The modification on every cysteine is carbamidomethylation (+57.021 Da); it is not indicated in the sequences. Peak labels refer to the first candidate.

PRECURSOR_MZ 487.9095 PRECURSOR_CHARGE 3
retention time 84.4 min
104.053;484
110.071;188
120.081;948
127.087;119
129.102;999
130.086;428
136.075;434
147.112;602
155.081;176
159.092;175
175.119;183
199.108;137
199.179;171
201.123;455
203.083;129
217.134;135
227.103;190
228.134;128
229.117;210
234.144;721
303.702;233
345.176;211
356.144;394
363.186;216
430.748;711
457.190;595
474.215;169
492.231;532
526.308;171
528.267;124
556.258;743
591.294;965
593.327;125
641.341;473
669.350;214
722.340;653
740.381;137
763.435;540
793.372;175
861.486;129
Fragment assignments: y1 (147.112), y2 (234.144), y3 (363.186), y4 (492.231), y5 (591.294), y6 (722.340), y7 (793.372), b2 (199.108), b4 (457.190), b5 (556.258), b6 (669.350), b7 (740.381), y1-H2O (129.102), y1-NH3 (130.086), y3-H2O (345.176), y4-H2O (474.215), a5 (528.267), EV-CO internal (201.123), AM internal (203.083), PE internal (227.103), EV internal (229.117), PEE internal (356.144), imm M (104.053)
First choice: TPEEVLAMVEESK
Est. probability: 0.99
Modifications: none
Monoisotopic mass: 1460.7069 Da
Precursor mass error: -0.1 ppm
Explained intensity: 65%
From protein: Ascorbate-specific PTS system EIIA component (rmpA, Q93DA9)
Position in protein: 137-149

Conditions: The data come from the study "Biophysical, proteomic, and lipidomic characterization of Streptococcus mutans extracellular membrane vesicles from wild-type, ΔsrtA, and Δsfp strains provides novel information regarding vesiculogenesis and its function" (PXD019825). Source species: Streptococcus mutans serotype C. Sample conditions: material: cytoplasmic membrane; medium: Terleckyj defined medium; genotype: srtA deletion. The proteins were cleaved with trypsin. Instrument: Q Exactive HF.